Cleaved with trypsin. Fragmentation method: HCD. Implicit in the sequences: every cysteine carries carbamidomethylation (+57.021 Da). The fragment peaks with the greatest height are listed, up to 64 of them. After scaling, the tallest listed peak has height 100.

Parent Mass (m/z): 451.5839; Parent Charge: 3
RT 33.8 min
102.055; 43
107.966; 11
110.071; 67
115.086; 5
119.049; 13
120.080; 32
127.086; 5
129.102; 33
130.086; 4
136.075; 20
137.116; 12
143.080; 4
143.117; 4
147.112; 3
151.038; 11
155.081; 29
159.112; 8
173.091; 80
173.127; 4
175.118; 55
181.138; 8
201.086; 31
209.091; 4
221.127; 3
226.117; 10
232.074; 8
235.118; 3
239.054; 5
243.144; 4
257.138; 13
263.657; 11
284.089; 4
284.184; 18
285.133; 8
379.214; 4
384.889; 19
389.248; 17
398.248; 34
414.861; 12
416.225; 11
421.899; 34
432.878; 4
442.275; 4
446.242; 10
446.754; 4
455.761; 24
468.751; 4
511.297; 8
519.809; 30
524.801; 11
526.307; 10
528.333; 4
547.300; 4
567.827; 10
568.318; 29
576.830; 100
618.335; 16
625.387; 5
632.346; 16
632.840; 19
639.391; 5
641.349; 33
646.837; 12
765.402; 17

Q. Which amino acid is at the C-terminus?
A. Arginine (R)

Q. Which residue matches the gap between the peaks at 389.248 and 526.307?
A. Measured gap 137.059 versus residue mass 137.059: a match to histidine (H).

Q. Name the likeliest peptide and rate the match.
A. AENKDRLHTIR
Reliability: 0.99

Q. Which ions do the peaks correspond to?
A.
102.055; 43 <imm. E>
107.966; 11 <none>
110.071; 67 <imm. H>
115.086; 5 <none>
119.049; 13 <none>
120.080; 32 <none>
127.086; 5 <none>
129.102; 33 <none>
130.086; 4 <none>
136.075; 20 <none>
137.116; 12 <none>
143.080; 4 <none>
143.117; 4 <none>
147.112; 3 <none>
151.038; 11 <none>
155.081; 29 <none>
159.112; 8 <none>
173.091; 80 <a2>
173.127; 4 <none>
175.118; 55 <y1>
181.138; 8 <none>
201.086; 31 <b2>
209.091; 4 <none>
221.127; 3 <none>
226.117; 10 <none>
232.074; 8 <none>
235.118; 3 <none>
239.054; 5 <none>
243.144; 4 <int(NK)>
257.138; 13 <none>
263.657; 11 <y4 2+>
284.089; 4 <none>
284.184; 18 <none>
285.133; 8 <none>
379.214; 4 <none>
384.889; 19 <y9 3+>
389.248; 17 <y3>
398.248; 34 <y6 2+>
414.861; 12 <none>
416.225; 11 <none>
421.899; 34 <none>
432.878; 4 <none>
442.275; 4 <none>
446.242; 10 <none>
446.754; 4 <y7-H2O 2+>
455.761; 24 <y7 2+>
468.751; 4 <none>
511.297; 8 <y8-NH3 2+>
519.809; 30 <y8 2+>
524.801; 11 <none>
526.307; 10 <y4>
528.333; 4 <none>
547.300; 4 <none>
567.827; 10 <y9-H2O 2+>
568.318; 29 <y9-NH3 2+>
576.830; 100 <y9 2+>
618.335; 16 <none>
625.387; 5 <none>
632.346; 16 <y10-H2O 2+>
632.840; 19 <y10-NH3 2+>
639.391; 5 <y5>
641.349; 33 <y10 2+>
646.837; 12 <none>
765.402; 17 <none>